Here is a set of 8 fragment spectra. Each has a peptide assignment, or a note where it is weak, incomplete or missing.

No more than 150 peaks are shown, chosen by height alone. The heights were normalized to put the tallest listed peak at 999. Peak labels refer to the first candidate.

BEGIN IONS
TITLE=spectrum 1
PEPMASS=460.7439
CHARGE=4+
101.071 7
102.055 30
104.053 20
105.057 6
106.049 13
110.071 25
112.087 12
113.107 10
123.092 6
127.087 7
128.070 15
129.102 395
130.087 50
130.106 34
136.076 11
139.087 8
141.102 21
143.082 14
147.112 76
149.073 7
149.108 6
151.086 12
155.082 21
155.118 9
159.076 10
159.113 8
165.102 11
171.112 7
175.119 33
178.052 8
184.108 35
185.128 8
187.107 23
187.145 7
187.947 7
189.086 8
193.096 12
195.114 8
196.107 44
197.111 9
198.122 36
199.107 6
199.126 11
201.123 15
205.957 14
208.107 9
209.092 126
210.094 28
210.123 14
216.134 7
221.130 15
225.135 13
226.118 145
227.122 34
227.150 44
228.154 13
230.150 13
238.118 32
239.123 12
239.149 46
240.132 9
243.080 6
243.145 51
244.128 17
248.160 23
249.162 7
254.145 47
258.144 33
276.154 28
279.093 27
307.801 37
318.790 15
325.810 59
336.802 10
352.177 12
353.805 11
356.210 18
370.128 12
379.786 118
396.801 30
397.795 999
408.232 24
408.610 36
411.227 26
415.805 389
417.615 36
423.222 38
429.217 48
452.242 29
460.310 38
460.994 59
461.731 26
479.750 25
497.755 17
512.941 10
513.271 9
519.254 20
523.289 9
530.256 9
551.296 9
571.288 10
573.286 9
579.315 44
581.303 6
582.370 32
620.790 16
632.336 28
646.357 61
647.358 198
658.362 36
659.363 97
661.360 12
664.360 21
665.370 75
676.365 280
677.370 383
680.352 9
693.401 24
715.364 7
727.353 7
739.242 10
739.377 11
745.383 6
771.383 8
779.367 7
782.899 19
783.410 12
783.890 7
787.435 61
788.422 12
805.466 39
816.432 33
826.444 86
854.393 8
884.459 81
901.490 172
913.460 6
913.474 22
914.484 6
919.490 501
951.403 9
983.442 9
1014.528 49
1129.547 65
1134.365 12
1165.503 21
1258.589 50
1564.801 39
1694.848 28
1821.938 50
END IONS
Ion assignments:
imm(E) 102.06
imm(R-NH3) 112.09
y1-H2O 129.10
y1-NH3 130.09
y1-H2O M+1 130.11
y1 147.11
b2-NH3 239.15
y2-H2O 258.14
y2 276.15
b6^2+ 356.21
y5 573.29
b5 582.37
y11-H2O^2+ 620.79
b6-H2O 693.40
b14^2+ 782.90
y14-H2O^2+ 783.89
b7 826.44
y8 913.47
y8 M+1 914.48
b9 1014.53
y10 1129.55
y11 1258.59
b14 1564.80
Candidate peptides:
1. VRPTKEDTSPRPAEEK | 0.90
Modified residues: none
Intensity explained: 17%
Protein: Testis-specific H1 histone (H1-7, Q8CJI4)
Taxon: Mus musculus

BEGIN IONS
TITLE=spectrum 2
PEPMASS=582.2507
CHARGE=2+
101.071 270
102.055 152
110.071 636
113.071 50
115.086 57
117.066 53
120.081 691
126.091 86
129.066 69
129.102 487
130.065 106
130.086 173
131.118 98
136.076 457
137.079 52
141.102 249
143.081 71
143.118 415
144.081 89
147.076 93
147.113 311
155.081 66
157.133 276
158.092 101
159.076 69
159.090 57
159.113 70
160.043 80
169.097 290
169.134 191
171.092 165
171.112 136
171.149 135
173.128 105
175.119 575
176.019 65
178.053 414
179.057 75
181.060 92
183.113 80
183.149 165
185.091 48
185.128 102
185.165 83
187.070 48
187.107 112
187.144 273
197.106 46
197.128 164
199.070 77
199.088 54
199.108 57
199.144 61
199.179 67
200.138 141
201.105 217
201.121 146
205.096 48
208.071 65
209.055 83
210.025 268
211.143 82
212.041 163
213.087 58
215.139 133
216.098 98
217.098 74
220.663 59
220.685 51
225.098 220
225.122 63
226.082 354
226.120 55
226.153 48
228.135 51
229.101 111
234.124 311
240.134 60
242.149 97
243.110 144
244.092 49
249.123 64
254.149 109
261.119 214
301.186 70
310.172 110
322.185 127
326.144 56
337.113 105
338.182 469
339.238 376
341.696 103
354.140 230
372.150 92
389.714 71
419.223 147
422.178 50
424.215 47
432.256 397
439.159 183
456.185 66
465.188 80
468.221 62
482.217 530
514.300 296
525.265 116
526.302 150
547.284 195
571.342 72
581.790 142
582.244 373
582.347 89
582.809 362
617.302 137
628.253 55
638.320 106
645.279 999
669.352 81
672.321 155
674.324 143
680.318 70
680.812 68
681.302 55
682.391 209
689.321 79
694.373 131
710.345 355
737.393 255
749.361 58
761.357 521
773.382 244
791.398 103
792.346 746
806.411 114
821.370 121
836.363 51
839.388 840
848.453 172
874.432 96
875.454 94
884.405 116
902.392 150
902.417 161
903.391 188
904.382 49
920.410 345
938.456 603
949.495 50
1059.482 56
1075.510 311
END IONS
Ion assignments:
imm(Q) 101.07
a1 102.06
imm(F) 120.08
imm(Y) 136.08
imm(Y) M+1 137.08
y1-NH3 158.09
y1 175.12
a2 216.10
b2-H2O 226.08
b2 244.09
y2 322.19
b3-H2O 354.14
b3 372.15
y3-NH3 465.19
y3 482.22
prec^2+ 582.24
y4-NH3 628.25
y4 645.28
y5 792.35
y6 920.41
Candidate peptides:
1. ENQFYC[Carbamidomethyl]FR | 0.99
Modified residues: carbamidomethylation on C6
Intensity explained: 25%

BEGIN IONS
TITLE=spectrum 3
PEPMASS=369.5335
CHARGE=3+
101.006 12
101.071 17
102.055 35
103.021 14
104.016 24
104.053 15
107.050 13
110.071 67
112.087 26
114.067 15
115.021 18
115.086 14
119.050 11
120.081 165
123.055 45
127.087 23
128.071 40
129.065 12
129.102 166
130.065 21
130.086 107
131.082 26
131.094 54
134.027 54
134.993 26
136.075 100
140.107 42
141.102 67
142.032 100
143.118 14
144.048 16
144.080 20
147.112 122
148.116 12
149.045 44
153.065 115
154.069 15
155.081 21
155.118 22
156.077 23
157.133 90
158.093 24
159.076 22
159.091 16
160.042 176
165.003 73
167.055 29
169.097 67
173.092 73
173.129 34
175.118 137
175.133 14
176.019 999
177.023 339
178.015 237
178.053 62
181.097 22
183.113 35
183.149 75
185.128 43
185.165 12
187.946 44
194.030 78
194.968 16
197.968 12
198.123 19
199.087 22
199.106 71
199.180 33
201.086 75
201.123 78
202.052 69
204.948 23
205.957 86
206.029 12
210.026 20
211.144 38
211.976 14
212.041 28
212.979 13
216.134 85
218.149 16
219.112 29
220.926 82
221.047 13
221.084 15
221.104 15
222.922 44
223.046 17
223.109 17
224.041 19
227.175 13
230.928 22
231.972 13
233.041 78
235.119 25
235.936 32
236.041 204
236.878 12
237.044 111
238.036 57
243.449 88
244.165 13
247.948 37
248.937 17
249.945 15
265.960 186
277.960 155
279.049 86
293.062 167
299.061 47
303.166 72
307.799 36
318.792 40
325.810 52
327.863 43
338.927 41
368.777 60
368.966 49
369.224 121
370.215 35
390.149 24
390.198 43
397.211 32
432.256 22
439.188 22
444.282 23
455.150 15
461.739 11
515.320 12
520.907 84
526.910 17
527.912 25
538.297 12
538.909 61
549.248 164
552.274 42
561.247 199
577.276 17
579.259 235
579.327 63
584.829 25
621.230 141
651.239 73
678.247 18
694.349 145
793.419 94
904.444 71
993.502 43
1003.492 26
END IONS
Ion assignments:
imm(E) 102.06
imm(R-NH3) 112.09
imm(F) 120.08
a2 157.13
y1-NH3 158.09
y1 175.12
b2 185.13
y6^2+ 397.21
y3 432.26
y7^2+ 461.74
y4 579.33
y5 694.35
y6 793.42
y7-H2O 904.44
y8 993.50
Candidate peptides:
1. IAEVDFEKR | 0.90
Modified residues: none
Intensity explained: 11%
Protein: DnaJ homolog subfamily C member 7 (Dnajc7, Q9QYI3)
Taxon: Mus musculus

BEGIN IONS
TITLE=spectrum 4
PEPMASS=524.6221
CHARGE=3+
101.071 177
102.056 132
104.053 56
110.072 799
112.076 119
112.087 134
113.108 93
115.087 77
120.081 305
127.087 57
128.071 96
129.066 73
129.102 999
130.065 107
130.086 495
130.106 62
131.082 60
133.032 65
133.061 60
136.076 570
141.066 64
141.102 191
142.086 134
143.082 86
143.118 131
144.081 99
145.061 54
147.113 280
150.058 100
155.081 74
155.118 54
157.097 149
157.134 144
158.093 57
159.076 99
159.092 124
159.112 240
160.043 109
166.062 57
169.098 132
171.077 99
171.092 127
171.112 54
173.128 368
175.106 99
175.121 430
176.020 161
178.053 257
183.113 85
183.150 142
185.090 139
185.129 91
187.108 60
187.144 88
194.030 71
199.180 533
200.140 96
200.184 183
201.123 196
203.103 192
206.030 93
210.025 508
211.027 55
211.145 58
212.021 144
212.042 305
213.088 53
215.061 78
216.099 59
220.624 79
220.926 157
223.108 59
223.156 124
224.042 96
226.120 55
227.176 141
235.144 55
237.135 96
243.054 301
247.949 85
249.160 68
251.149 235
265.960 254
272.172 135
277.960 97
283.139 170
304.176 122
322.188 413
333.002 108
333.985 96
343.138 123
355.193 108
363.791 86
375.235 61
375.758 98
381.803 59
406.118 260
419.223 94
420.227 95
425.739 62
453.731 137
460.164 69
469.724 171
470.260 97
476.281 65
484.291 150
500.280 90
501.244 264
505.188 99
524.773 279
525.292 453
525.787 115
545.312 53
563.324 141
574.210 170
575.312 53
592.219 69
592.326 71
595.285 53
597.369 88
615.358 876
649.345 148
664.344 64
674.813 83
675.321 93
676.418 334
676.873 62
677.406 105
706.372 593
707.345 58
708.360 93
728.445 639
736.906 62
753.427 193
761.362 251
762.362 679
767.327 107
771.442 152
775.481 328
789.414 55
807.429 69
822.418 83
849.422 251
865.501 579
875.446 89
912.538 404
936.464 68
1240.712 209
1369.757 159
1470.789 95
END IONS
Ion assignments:
imm(Q) 101.07
imm(E) 102.06
imm(H) 110.07
imm(R-NH3) 112.09
imm(Y) 136.08
y1-NH3 158.09
a2 175.11
y1 175.12
b2-H2O 185.09
b2 203.10
y2 272.17
y4 563.32
y5 676.42
y11-NH3^2+ 676.87
y6 775.48
y7 912.54
y10 1240.71
y11 1369.76
y12 1470.79
Candidate peptides:
1. TTESQLHVLYKPR | 0.99
Modified residues: none
Intensity explained: 18%
Protein: Intercellular adhesion molecule 1 (Tcam1, Q99NB3)
Taxon: Mus musculus

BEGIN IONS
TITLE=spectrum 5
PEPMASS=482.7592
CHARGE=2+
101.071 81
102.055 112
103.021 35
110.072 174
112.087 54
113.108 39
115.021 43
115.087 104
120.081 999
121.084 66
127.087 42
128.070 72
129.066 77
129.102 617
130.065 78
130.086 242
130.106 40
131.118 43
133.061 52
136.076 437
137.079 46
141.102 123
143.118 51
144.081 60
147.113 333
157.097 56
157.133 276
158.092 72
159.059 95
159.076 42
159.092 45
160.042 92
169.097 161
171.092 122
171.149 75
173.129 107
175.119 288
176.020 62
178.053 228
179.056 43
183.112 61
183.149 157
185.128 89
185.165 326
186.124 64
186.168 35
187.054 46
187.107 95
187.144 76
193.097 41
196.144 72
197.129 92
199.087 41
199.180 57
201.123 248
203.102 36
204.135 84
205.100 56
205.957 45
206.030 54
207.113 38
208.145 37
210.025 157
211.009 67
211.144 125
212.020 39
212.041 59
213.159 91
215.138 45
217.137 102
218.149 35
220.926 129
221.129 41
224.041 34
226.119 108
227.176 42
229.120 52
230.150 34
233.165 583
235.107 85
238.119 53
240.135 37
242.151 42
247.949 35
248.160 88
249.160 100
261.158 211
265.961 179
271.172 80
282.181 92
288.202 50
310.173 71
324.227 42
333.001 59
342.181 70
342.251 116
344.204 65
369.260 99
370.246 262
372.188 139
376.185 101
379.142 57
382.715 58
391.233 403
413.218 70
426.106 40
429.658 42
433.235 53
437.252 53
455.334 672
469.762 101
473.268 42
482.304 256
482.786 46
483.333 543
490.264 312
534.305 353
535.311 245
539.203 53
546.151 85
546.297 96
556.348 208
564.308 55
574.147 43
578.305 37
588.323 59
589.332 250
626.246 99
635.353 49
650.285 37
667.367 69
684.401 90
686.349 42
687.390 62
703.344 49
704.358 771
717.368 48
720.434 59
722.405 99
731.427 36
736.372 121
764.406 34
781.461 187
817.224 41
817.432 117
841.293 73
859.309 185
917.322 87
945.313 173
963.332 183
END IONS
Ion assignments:
imm(Q) 101.07
imm(F) 120.08
imm(F) M+1 121.08
y1-H2O 129.10
y1-NH3 130.09
y1-H2O M+1 130.11
y1 147.11
a2 173.13
b2-H2O 183.11
y2-H2O 186.12
y2-NH3 187.11
b2 201.12
y2 204.14
y3 261.16
y4 376.19
b5 589.33
b6-H2O 686.35
b6 704.36
y7 764.41
Candidate peptides:
1. SLLFQDGGK | 0.95
Modified residues: none
Intensity explained: 24%

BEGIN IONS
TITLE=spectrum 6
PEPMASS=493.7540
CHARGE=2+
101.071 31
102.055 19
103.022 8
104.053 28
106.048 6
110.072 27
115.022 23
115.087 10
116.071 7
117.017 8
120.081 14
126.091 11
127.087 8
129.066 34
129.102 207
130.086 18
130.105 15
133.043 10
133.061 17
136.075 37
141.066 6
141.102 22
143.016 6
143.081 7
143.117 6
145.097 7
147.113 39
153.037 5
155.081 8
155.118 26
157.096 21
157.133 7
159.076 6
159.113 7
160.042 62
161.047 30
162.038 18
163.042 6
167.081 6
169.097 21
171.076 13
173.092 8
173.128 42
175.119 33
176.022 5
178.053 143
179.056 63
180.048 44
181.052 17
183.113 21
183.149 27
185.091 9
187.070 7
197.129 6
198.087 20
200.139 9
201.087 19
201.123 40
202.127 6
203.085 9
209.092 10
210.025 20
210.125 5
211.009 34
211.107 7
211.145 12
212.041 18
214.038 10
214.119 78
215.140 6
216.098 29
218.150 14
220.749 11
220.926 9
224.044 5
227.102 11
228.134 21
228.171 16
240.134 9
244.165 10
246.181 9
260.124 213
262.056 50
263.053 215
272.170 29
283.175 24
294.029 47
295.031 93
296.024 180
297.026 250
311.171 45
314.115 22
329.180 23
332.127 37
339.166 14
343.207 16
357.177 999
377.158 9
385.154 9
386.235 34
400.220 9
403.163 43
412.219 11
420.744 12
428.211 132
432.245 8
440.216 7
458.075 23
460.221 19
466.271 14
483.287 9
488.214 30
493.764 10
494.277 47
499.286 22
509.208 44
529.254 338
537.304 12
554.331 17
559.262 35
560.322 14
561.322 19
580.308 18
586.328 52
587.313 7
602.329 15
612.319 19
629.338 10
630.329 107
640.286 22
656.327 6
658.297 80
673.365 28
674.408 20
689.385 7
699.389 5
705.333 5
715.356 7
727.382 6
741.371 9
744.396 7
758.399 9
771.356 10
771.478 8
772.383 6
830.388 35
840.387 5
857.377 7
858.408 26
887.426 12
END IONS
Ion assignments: -
Candidate peptides: no reliable match

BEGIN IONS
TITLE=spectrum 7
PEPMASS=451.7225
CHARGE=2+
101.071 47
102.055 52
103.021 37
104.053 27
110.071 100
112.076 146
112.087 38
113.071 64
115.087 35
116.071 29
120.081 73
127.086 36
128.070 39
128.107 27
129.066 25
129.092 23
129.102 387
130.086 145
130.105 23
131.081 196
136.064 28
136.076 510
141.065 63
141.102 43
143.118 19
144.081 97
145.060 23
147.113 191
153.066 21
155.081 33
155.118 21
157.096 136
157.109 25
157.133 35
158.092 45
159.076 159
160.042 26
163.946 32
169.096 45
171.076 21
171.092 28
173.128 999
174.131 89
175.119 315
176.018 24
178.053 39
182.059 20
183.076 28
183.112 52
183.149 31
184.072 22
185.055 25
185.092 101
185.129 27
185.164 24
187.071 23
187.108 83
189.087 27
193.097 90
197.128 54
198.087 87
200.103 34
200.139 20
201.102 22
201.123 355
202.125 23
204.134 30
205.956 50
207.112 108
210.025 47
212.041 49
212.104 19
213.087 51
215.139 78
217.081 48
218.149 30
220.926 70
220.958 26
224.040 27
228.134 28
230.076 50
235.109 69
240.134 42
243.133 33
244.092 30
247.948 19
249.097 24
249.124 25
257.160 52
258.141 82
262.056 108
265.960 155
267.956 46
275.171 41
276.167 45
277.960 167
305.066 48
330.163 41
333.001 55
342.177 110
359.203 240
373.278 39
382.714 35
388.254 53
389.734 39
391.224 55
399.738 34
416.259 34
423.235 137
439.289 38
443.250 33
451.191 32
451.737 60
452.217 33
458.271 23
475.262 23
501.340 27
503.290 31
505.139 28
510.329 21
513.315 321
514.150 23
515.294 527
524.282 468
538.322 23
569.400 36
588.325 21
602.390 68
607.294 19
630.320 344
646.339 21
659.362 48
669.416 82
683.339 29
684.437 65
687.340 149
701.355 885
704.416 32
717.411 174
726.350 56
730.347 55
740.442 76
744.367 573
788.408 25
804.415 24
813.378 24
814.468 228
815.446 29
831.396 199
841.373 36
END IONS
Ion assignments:
imm(R-NH3) 112.09
imm(F) 120.08
a2 131.08
imm(Y) 136.08
b2-H2O 141.07
y1-H2O 157.11
y1-NH3 158.09
b2 159.08
y1 175.12
b3-H2O 198.09
y2 276.17
y3 423.24
y4 524.28
y5 687.34
y6-H2O 726.35
y6 744.37
y7 831.40
Candidate peptides:
1. ASGYTFTR | 0.99
Modified residues: none
Intensity explained: 24%
Protein: MAb 106 heavy chain (HC, A0A0F7R1P3)
Taxon: Mus musculus

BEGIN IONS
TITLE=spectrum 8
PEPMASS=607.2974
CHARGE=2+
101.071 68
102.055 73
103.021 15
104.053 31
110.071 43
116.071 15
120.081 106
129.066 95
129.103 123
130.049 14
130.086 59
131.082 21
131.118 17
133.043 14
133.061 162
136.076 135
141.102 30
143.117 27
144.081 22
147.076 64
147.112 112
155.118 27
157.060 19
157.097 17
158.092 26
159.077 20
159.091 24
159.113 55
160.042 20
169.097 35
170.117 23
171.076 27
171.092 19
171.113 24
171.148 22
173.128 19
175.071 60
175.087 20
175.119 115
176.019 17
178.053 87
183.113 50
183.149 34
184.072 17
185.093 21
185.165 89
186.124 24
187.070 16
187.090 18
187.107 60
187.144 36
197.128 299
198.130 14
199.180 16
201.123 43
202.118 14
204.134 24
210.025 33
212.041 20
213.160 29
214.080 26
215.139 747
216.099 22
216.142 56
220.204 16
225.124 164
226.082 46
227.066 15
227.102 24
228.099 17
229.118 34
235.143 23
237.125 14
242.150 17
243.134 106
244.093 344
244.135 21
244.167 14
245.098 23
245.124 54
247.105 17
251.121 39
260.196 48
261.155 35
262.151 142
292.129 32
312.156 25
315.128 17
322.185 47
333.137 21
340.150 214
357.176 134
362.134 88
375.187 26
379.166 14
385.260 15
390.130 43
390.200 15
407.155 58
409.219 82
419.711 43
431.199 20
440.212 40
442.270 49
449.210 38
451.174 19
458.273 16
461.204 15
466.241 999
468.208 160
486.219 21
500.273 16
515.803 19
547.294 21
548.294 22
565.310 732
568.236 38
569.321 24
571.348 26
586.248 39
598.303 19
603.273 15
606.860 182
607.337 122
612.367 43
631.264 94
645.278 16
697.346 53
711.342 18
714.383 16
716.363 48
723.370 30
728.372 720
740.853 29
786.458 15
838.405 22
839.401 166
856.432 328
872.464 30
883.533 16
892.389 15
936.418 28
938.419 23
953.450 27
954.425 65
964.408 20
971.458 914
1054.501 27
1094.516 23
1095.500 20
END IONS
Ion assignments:
imm(Q) 101.07
a1 102.06
imm(F) 120.08
int. VG-CO 129.10
imm(Y) 136.08
int. VG 157.10
y1-NH3 158.09
y1 175.12
int. ID-CO 201.12
a2 215.14
int. DQ-CO 216.10
a2 M+1 216.14
b2-H2O 225.12
int. ID 229.12
b2 243.13
int. DQ 244.09
b2 M+1 244.14
int. DQ M+1 245.10
y2-NH3 245.12
y2 262.15
int. QY 292.13
b3-H2O 340.15
int. IDQ 357.18
int. DQY 407.16
y3 409.22
y7-H2O^2+ 419.71
y4-NH3 449.21
y4 466.24
b4-H2O 468.21
b4 486.22
y5-H2O 547.29
y5 565.31
y6-NH3 711.34
y6 728.37
y7-NH3 839.40
y7 856.43
y8-H2O 953.45
y8-NH3 954.43
y8 971.46
Candidate peptides:
1. EIDQYVGFSR | 0.99
Modified residues: none
Intensity explained: 64%
Protein: Steroid 17-alpha-hydroxylase/17,20 lyase (Cyp17a1, P27786)
Taxon: Mus musculus

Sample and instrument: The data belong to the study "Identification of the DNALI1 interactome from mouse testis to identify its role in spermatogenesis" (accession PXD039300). The sample was obtained from Mus musculus. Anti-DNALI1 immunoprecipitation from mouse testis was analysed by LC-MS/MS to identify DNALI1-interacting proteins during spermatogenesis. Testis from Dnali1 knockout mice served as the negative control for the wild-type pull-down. The digest was prepared with trypsin. Note that fragments of known charge are reported as if singly charged.